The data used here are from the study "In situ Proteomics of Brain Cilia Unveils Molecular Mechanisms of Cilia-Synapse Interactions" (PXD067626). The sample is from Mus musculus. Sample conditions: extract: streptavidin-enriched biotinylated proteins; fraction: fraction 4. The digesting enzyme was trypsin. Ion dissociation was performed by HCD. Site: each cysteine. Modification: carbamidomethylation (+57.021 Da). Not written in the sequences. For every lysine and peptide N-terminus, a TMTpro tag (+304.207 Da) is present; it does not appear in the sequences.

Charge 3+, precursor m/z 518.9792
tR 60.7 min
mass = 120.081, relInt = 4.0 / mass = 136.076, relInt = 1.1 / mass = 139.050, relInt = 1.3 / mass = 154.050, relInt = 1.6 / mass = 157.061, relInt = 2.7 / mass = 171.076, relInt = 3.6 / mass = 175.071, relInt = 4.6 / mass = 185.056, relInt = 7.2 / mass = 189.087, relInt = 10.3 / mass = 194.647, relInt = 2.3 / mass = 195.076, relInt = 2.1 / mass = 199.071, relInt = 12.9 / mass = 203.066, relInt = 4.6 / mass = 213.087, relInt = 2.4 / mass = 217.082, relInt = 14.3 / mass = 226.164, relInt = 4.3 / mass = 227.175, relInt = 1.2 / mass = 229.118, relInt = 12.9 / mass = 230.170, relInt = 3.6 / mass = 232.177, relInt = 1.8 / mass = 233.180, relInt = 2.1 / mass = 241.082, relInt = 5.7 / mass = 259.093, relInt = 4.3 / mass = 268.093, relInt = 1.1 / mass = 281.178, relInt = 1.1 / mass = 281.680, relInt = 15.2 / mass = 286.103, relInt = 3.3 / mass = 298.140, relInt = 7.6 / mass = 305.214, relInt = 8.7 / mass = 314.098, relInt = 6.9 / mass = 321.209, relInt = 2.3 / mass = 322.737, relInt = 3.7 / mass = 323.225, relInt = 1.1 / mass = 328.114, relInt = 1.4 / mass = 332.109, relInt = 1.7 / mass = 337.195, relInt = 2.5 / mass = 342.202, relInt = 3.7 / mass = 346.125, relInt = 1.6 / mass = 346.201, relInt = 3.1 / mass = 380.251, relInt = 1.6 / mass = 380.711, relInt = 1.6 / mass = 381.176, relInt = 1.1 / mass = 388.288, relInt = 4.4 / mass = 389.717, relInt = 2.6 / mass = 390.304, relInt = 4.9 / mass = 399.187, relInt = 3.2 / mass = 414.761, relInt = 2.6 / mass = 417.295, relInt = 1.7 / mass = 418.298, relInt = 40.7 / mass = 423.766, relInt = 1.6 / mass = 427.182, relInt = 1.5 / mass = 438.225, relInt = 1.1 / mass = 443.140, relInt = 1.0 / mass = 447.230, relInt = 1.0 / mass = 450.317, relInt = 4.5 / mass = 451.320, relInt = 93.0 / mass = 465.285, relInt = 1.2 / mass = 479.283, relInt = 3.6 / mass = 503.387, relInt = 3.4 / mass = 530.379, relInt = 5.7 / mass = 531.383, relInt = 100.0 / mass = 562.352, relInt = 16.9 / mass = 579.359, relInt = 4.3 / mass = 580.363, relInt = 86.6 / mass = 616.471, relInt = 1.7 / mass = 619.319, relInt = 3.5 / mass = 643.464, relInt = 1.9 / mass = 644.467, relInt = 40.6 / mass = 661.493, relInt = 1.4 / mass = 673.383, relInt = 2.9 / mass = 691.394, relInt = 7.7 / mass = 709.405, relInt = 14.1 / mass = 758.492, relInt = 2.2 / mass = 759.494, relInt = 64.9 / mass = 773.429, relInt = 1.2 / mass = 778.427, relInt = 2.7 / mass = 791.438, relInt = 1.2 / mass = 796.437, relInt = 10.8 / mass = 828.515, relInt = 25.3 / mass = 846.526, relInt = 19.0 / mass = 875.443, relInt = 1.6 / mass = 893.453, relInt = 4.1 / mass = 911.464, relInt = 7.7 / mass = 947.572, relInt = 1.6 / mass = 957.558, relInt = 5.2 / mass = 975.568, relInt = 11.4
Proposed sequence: LILDSEEK [very high, 99%]
Modifications: only the fixed ones
Elemental formula: C57[13C]14H121N11[15N]4O22
Monoisotopic mass: 1553.9162 Da
Mass error: -0.3 ppm
Cleavages seen: 7 of 7
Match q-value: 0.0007
Protein match: FAD synthase (Flad1, Q8R123)
Protein positions: 230-237
Taxon: Mus musculus
Neutral mass: 1553.916 Da
Order taken from the database: none
What each peak is: 175.071 is int(DS-CO); 185.056 is int(DS-H2O); 189.087 is int(SE-CO); 199.071 is int(SE-H2O); 203.066 is int(DS); 217.082 is int(SE); 226.164 is y1 2+; 227.175 is int(IL); 229.118 is int(LD); 241.082 is int(EE-H2O); 259.093 is int(EE); 281.680 is y2-H2O 2+; 305.214 is cleaved tag; 314.098 is int(DSE-H2O); 328.114 is int(SEE-H2O); 332.109 is int(DSE); 342.202 is int(ILD); 346.125 is int(SEE); 346.201 is y3-H2O 2+; 389.717 is y4-H2O 2+; 390.304 is a1; 418.298 is b1; 447.230 is y5-H2O 2+; 451.320 is y1; 503.387 is a2; 531.383 is b2; 562.352 is y2-H2O; 580.363 is y2; 616.471 is a3; 644.467 is b3; 691.394 is y3-H2O; 709.405 is y3; 759.494 is b4; 778.427 is y4-H2O; 796.437 is y4; 828.515 is b5-H2O; 846.526 is b5; 893.453 is y5-H2O; 911.464 is y5; 947.572 is a6; 957.558 is b6-H2O; 975.568 is b6